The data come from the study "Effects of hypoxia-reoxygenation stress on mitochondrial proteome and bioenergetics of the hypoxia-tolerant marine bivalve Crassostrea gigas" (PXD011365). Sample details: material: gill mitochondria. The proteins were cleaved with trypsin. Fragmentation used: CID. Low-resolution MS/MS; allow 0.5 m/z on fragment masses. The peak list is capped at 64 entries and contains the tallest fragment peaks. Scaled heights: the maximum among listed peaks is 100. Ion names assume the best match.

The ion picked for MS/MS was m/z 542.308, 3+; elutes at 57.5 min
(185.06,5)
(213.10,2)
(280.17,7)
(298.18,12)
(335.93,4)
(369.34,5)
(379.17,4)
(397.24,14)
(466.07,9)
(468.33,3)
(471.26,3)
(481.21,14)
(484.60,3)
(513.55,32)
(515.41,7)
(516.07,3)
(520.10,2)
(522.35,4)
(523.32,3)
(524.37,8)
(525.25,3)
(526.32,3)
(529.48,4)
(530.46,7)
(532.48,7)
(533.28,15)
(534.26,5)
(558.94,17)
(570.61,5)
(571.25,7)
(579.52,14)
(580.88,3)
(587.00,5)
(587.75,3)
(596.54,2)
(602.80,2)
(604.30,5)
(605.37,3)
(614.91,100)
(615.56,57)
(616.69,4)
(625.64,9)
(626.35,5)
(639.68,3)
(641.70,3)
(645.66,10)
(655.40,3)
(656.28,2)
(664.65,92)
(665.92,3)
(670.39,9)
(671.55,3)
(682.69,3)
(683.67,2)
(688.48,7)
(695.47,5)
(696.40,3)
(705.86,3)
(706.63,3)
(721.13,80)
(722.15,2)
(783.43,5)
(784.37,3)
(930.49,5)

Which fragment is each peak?
533.28: y5, 670.39: y6 +H, 783.43: y7 +I, 930.49: y8 +F, 466.07: y8^2, 579.52: y10^2 +QV, 614.91: y11^2 +A, 664.65: y12^2 +V, 721.13: y13^2 +L, 481.21: y13^3, 513.55: y14^3 +P, 185.06: b2 +SP, 298.18: b3 +L, 397.24: b4 +V, 468.33: b5 +A, 695.47: b7 +QV, 280.17: b3-H2O, 534.26: y5 iso1, 671.55: y6 iso1, 784.37: y7 iso1

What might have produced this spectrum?
SPLVAQVFIHGESLK
Confidence: 0.99

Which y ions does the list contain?
y5, y6, y7, y8, y10, y11, y12, y13 and y14.

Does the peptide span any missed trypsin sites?
There are none.